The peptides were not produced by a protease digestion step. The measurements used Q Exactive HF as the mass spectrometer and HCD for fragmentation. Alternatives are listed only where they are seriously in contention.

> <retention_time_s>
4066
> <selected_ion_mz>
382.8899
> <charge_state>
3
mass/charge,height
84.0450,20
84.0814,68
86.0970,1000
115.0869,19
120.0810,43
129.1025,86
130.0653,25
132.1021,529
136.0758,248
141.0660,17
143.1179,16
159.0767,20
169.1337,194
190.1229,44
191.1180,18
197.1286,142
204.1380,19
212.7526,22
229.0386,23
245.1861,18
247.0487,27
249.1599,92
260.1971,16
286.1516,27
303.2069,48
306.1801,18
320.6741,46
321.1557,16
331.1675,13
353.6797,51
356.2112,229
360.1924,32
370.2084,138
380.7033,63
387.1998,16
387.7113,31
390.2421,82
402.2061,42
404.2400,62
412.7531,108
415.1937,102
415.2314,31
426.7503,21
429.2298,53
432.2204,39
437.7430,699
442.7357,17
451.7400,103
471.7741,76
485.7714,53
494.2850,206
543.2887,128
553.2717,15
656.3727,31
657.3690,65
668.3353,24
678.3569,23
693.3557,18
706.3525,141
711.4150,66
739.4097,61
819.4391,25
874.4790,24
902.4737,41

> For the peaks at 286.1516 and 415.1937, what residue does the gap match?
Subtraction gives 129.0421, which matches the residue mass of glutamate (E) (129.0426).

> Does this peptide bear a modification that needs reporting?
No modifications to list.

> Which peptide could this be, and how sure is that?
REEKPVYIL
Estimated probability: 99%
Next best: none

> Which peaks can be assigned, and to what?
84.0450 → immonium E-H2O
84.0814 → immonium K-NH3
86.0970 → immonium L/I
132.1021 → y1
136.0758 → immonium Y
169.1337 → internal PV-CO
197.1286 → internal PV
245.1861 → y2
286.1516 → b2
320.6741 → b5^2+
360.1924 → internal PVY
370.2084 → b6^2+
387.1998 → a3
390.2421 → y3-H2O
415.1937 → b3
442.7357 → b7-H2O^2+
451.7400 → b7^2+
543.2887 → b4
711.4150 → a6
739.4097 → b6
874.4790 → a7
902.4737 → b7

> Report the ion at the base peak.
m/z 86.0970 = immonium L/I; the immonium ion of leucine or isoleucine.

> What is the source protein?
Cadherin-6 (CDH6, P55285), residues 118 to 126.